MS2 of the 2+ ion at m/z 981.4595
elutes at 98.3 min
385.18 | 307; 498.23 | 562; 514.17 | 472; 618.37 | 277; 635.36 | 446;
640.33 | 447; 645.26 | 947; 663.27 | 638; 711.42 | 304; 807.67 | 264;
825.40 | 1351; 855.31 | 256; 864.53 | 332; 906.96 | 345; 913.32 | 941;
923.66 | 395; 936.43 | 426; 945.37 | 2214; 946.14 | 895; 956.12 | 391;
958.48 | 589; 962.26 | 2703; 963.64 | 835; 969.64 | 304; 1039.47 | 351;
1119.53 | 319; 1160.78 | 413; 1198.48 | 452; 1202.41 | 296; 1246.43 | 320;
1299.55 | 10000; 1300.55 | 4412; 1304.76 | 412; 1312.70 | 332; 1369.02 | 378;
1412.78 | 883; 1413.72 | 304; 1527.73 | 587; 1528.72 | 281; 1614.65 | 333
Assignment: FSLSDLPYDVNASGGYEK
Conf.: near certain
Modified residues: none
Elemental formula: C88H128N20O31
Intensity explained: 63%
Bond coverage: 10 of 17
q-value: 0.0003
Protein match: Zinc finger protein Eos (Ikzf4, Q8C208)
Species: Mus musculus
Order not shown by the fragments: F1-S2, D9-V10, S13-K18
Assignments: 640.33 y6+, 711.42 y7+, 825.40 y8+, 1039.47 y10+, 1202.41 y11+, 1299.55 y12+, 1412.78 y13+, 1527.73 y14+, 1614.65 y15+, 864.53 y16++, 663.27 b6+, 923.66 b8+, 645.26 b6-H2O+, 1119.53 b10-H2O+, 1304.76 b12-H2O+, 635.36 a6+, 1300.55 y12+ 13C, 1413.72 y13+ 13C, 1528.72 y14+ 13C

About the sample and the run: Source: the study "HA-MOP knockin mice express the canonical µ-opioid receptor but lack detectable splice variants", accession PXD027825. The sample was obtained from Mus musculus. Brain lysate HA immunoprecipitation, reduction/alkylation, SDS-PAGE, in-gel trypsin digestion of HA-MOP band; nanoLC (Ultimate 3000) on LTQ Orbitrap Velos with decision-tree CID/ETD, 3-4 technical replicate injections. Enzyme: trypsin. Peptides were fragmented with CID and the spectra were recorded on LTQ Orbitrap Velos. Fragment m/z values are accurate only to about 0.5.